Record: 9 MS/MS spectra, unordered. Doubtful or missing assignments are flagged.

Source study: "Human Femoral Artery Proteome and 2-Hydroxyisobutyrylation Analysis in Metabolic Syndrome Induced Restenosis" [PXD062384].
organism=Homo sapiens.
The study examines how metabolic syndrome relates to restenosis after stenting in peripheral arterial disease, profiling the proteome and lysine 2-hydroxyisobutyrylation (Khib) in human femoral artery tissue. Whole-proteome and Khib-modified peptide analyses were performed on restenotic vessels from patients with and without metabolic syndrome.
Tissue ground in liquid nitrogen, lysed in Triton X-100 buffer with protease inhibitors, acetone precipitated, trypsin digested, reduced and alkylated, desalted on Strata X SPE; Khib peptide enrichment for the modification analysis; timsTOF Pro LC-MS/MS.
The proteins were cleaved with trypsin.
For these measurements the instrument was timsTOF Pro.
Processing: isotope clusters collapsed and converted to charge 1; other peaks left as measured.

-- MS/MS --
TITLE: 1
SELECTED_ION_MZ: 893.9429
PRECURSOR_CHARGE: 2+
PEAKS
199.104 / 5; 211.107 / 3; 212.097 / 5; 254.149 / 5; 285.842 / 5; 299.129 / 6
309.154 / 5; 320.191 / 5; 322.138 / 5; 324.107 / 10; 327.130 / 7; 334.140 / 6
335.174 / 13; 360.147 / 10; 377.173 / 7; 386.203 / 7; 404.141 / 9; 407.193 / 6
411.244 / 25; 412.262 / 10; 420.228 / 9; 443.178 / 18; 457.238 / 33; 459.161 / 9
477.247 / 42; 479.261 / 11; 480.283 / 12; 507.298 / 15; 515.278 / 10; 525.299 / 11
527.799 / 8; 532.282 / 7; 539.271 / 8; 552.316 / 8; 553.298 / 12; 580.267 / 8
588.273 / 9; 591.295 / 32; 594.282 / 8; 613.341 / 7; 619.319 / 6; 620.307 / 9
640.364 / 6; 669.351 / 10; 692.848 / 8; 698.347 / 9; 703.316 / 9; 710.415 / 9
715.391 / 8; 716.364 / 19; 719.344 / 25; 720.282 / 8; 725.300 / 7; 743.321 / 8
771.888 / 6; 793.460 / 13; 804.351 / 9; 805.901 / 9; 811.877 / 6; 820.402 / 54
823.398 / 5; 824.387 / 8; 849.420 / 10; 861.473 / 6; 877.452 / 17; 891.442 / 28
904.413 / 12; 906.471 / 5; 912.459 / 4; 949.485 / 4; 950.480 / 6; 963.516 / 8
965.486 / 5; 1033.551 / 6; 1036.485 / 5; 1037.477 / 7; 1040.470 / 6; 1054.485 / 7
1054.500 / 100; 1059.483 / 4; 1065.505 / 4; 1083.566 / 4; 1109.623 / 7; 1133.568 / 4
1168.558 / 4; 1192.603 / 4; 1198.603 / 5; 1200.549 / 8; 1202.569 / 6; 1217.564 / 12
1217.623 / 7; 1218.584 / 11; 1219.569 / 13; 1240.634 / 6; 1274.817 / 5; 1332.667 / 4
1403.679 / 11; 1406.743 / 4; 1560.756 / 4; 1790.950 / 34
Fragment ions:
- 477.247: y4
- 591.295: y5
- 719.344: y6
- 820.402: y7
- 891.442: y8
- 1054.500: y9
- 1217.564: y10
- 386.203: b4
- 457.238: b5
- 1036.485: y9-H2O
- 1037.477: y9-NH3
- 1200.549: y10-NH3
- 211.107: b2-NH3
- 552.316: b6-H2O
- 553.298: b6-NH3
- 715.391: b7-H2O
- 716.364: b7-NH3
- 949.485: b9-H2O
- 950.480: b9-NH3
Best candidate: NLGTALYYATQNC(cam)LGK
Confidence in the match: 99%
PTMs: carbamidomethylation on C13; Stretches of unproven order: N1-T4, C13-K16

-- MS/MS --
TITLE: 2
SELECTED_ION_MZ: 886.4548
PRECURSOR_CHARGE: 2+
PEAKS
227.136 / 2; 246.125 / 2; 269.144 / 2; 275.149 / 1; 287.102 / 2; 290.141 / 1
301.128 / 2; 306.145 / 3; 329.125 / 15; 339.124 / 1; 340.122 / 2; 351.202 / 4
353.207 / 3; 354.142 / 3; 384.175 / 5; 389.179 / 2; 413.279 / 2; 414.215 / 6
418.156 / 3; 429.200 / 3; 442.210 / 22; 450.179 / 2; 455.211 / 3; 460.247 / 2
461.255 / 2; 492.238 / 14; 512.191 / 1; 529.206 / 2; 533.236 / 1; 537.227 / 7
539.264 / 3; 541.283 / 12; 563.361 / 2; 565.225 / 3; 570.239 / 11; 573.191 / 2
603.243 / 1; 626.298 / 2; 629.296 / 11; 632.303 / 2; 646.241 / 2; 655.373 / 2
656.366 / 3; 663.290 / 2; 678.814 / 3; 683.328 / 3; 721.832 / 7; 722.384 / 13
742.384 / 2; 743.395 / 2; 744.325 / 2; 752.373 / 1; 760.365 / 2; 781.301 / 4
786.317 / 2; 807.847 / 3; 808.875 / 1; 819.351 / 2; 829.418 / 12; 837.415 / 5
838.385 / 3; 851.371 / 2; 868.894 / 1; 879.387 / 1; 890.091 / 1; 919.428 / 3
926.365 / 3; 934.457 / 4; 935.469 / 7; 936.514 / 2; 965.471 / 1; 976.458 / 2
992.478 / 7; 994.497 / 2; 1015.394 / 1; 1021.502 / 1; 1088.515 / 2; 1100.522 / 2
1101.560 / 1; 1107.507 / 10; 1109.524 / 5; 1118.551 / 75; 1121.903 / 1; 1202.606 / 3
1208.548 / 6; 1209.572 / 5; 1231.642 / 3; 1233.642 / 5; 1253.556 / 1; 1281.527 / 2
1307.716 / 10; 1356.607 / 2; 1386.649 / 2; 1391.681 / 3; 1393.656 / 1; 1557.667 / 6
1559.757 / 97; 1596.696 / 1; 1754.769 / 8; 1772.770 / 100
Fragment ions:
- 290.141: y2
- 460.247: y4
- 722.384: y6
- 837.415: y7
- 934.457: y8
- 1021.502: y9
- 1118.551: y10
- 1231.642: y11
- 1391.681: y12
- 1559.757: y14
- 541.283: b5
- 1100.522: y10-H2O
- 442.210: int IPAC(cam)
- 539.264: int PAC(cam)LP
- 626.298: int PAC(cam)LPS
Best candidate: VIPAC(cam)LPSPN(deam)YVVADR
Confidence in the match: 99%
PTMs: carbamidomethylation on C5 and deamidation on N10; Stretches of unproven order: V1-I2, P3-A4, Y11-V12, V13-A14, D15-R16

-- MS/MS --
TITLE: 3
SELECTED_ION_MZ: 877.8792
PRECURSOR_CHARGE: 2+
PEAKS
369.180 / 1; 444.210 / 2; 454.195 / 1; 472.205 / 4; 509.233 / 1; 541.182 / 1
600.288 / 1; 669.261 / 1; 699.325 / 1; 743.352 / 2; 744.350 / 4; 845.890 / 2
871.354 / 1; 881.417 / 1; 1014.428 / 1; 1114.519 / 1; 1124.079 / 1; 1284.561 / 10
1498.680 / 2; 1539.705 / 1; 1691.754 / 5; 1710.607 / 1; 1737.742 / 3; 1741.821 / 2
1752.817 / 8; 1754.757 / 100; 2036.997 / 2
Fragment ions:
- 509.233: b4
- 669.261: b5
- 871.354: b7
- 1754.757: precursor
Best candidate: HEEIC(cam)TTNEGVM(ox)YR
Confidence in the match: 60%

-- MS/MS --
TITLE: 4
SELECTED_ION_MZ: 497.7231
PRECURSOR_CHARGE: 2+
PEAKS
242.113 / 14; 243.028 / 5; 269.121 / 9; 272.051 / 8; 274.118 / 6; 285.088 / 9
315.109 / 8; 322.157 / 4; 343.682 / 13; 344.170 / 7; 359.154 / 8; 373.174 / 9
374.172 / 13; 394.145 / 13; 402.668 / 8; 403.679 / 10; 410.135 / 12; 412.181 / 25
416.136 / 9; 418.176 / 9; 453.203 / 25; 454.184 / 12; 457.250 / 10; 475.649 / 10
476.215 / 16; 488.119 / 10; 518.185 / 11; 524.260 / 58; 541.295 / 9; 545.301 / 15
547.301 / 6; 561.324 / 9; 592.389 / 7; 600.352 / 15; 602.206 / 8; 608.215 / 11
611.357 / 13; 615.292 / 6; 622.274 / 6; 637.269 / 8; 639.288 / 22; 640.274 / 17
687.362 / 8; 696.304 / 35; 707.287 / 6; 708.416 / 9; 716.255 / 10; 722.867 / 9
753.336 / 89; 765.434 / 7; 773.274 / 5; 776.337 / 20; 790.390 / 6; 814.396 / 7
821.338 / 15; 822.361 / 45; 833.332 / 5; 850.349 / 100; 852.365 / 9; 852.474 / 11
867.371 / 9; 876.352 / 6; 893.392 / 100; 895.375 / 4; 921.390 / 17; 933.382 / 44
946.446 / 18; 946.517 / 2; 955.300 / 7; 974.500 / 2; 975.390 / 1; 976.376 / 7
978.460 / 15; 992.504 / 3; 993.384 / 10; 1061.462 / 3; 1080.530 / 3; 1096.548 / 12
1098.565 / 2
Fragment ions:
- 524.260: y3
- 639.288: y4
- 696.304: y5
- 753.336: y6
- 822.361: y7
- 893.392: y8
- 242.113: b3
- 344.170: y2-NH3
- 622.274: y4-NH3
- 402.668: y7-H2O(2+)
- 876.352: y8-NH3
Best candidate: TAS(-h2o)GGDYWR
Confidence in the match: 90%
PTMs: dehydration on S3; Stretches of unproven order: Y7-R9

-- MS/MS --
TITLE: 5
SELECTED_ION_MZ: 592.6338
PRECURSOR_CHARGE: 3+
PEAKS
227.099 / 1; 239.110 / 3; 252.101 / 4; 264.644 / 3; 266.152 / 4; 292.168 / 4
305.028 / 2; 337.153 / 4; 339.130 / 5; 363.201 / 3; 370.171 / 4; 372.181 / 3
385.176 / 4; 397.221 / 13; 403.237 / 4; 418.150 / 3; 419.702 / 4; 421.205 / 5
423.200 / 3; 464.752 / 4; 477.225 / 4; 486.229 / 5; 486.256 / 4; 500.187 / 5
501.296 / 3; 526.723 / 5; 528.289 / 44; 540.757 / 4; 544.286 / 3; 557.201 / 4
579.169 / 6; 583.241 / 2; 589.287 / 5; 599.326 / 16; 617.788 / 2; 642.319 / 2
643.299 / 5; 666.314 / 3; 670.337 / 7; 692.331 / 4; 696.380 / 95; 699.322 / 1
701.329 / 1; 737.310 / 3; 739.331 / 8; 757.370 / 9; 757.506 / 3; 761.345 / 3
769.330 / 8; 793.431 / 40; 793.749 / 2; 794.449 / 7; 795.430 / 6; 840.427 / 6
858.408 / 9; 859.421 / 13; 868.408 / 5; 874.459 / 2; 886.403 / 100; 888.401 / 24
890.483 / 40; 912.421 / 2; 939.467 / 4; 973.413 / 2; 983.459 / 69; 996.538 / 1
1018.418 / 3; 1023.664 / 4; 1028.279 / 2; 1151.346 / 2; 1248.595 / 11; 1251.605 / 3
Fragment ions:
- 528.289: y5
- 264.644: y5(2+)
- 599.326: y6
- 696.380: y7
- 793.431: y8
- 397.221: y8(2+)
- 890.483: y9
- 670.337: b6
- 757.370: b7
- 886.403: b8
- 983.459: b9
- 540.757: b10(2+)
- 589.287: b11(2+)
- 1248.595: b12
- 868.408: b8-H2O
- 858.408: a8
- 266.152: int PPA
- 292.168: int PPP
- 363.201: int PPPA
- 421.205: int EPPP
Best candidate: PFRPGDSEPPPAPGAQR
Confidence in the match: 90%
PTMs: none; Stretches of unproven order: P1-D6, P13-R17

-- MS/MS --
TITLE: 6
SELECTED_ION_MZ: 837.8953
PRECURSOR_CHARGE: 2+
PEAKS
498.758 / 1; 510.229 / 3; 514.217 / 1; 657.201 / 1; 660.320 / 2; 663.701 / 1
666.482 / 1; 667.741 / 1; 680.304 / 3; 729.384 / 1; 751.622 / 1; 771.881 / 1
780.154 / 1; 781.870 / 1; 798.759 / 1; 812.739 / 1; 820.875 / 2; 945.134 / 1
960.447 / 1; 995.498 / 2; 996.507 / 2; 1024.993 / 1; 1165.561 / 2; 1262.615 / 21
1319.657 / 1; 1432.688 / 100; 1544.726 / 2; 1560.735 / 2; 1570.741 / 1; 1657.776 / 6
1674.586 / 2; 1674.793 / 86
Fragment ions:
- 995.498: y11
- 1165.561: y13
- 1262.615: y14
- 1319.657: y15
- 660.320: y15(2+)
- 1432.688: y16
- 1560.735: y17
- 510.229: b5
- 680.304: b7
- 771.881: y17-H2O(2+)
- 1674.793: precursor
- 996.507: y11 iso1
Best candidate: NQP(ox)GPP(ox)GPP(ox)GPP(ox)GSAGAR
Confidence in the match: 30%

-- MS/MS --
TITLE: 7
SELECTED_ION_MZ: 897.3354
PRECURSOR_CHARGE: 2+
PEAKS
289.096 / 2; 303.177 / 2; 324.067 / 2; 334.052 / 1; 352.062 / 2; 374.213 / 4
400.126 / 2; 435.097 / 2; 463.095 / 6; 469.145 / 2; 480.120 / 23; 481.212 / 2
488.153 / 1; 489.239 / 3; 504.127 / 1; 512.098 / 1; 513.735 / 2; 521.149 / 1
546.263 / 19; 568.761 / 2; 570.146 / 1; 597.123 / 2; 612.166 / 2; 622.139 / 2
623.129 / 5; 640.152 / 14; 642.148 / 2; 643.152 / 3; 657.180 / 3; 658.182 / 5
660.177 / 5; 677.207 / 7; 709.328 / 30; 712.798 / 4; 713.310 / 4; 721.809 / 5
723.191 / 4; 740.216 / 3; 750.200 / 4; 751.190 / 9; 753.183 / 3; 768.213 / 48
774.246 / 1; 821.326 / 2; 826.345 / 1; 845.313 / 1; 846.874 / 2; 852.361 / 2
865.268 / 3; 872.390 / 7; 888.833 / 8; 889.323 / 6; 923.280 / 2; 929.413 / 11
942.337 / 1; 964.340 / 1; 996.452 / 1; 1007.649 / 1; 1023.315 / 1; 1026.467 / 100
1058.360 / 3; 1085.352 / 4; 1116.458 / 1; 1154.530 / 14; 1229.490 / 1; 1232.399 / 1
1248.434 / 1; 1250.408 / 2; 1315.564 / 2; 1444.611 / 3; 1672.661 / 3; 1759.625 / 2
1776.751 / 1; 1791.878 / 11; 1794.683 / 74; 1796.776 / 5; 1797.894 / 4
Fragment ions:
- 303.177: y2
- 374.213: y3
- 489.239: y4
- 546.263: y5
- 709.328: y6
- 872.390: y7
- 929.413: y8
- 1026.467: y9
- 513.735: y9(2+)
- 1154.530: y10
- 721.809: y12(2+)
- 352.062: b2
- 480.120: b3
- 640.152: b4
- 768.213: b5
- 865.268: b6
- 1085.352: b8
- 568.761: y10-H2O(2+)
- 712.798: y12-H2O(2+)
- 334.052: b2-H2O
- 463.095: b3-NH3
- 622.139: b4-H2O
- 623.129: b4-NH3
- 750.200: b5-H2O
- 751.190: b5-NH3
- 324.067: a2
- 740.216: a5
- 888.833: precursor-NH3(2+)
- 289.096: int QC(cam)
- 481.212: int PGYY
Best candidate: C(cys)EQC(cam)QPGYYGDAQR
Confidence in the match: 85%
PTMs: cysteinylation on C1 and carbamidomethylation on C4; Stretches of unproven order: C1-E2, Q13-R14

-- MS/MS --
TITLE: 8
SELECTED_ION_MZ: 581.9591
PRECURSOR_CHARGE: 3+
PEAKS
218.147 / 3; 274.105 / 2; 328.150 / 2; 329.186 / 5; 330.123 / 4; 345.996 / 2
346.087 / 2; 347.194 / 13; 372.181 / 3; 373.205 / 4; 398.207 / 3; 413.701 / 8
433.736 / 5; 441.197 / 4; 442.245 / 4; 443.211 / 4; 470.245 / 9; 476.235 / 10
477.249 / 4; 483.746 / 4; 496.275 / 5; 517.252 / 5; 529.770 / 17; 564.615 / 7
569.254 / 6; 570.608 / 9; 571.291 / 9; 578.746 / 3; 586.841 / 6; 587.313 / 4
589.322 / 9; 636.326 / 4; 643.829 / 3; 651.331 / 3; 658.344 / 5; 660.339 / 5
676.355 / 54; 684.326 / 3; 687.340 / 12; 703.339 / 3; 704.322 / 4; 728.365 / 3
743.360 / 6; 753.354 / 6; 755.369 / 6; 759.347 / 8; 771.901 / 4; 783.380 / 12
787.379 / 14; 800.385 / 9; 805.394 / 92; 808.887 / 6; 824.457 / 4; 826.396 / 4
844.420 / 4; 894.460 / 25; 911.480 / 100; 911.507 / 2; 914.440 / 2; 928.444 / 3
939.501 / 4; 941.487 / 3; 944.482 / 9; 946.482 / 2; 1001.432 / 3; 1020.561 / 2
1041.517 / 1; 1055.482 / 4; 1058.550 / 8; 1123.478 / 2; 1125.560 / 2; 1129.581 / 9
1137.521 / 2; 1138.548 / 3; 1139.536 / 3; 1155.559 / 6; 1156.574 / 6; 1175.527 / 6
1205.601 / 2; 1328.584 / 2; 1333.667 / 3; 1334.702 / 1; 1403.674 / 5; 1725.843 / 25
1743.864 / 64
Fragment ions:
- 218.147: y2
- 347.194: y3
- 476.235: y4
- 589.322: y5
- 676.355: y6
- 805.394: y7
- 1058.550: y10
- 529.770: y10(2+)
- 643.829: y12(2+)
- 743.360: b7
- 372.181: b7(2+)
- 826.396: b8
- 413.701: b8(2+)
- 470.245: b9(2+)
- 1155.559: b11
- 329.186: y3-H2O
- 658.344: y6-H2O
- 787.379: y7-H2O
- 1041.517: y10-NH3
- 441.197: b4-NH3
- 1138.548: b11-NH3
- 1743.864: precursor
- 346.087: int DDD
- 443.211: int LEEA
Best candidate: KVDDDLGT(-h2o)IESLEEAK
Confidence in the match: 90%
PTMs: dehydration on T8; Stretches of unproven order: K1-D4, D5-L6, A15-K16

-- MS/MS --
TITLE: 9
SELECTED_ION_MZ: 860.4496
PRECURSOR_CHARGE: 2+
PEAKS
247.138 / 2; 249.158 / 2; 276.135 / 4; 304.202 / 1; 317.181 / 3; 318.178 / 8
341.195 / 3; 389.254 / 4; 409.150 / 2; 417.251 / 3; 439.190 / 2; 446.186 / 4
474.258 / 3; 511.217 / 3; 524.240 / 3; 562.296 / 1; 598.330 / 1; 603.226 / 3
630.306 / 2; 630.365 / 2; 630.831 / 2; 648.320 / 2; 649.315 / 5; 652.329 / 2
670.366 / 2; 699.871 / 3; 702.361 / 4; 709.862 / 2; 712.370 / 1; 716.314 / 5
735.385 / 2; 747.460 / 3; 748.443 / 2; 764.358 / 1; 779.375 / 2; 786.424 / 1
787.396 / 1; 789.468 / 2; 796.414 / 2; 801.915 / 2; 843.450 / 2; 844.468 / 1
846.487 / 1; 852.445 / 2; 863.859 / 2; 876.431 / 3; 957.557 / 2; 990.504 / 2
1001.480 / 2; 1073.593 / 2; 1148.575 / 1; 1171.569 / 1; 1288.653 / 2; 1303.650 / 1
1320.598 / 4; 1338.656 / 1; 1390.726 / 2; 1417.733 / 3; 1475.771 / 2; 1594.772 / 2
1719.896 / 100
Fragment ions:
- 648.320: y6
- 876.431: y8
- 1303.650: y12
- 652.329: y12(2+)
- 318.178: b3
- 417.251: b4
- 844.468: b8
- 957.557: b9
- 1288.653: b12
- 787.396: b15(2+)
- 630.306: y6-H2O
- 801.915: y15-H2O(2+)
- 389.254: a4
- 1719.896: precursor
Best candidate: VFAVGVRN(deam)IDSEEVGK
Confidence in the match: 85%
PTMs: deamidation on N8; Stretches of unproven order: V1-A3, G5-N8, S11-E12, E13-G15